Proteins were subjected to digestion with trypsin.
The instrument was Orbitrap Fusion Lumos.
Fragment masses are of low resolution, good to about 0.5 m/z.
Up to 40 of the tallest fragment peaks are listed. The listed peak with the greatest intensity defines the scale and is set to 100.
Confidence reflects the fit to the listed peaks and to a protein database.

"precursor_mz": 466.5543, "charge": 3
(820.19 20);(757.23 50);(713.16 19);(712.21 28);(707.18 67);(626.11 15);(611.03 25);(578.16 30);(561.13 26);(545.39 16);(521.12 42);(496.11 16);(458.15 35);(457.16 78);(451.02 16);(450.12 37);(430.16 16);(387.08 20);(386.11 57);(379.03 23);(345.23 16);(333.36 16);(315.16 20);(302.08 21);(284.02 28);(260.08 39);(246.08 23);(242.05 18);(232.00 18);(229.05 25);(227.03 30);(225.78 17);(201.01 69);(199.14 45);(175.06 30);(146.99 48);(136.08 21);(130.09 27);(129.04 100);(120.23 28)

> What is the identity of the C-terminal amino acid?
The residue is arginine (R).

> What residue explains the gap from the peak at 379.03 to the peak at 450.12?
The two peaks differ by 71.09; this matches alanine (A), residue mass 71.04.

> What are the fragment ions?
120.23 is imm F; 175.06 is y1; 225.78 is y4²⁺; 227.03 is b2-H2O; 232.00 is y2; 315.16 is b5²⁺; 379.03 is y3; 430.16 is b7-H2O²⁺; 450.12 is y4; 496.11 is b4-H2O; 521.12 is y5; 712.21 is b6-H2O

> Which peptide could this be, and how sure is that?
{"EDLRDTFAAM(+15.99)GR": 0.99}

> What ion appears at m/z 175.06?
Peak at m/z 175.06, assigned y1: the last residue (R), charge 1+.

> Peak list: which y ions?
y1, y2, y3, y4 and y5.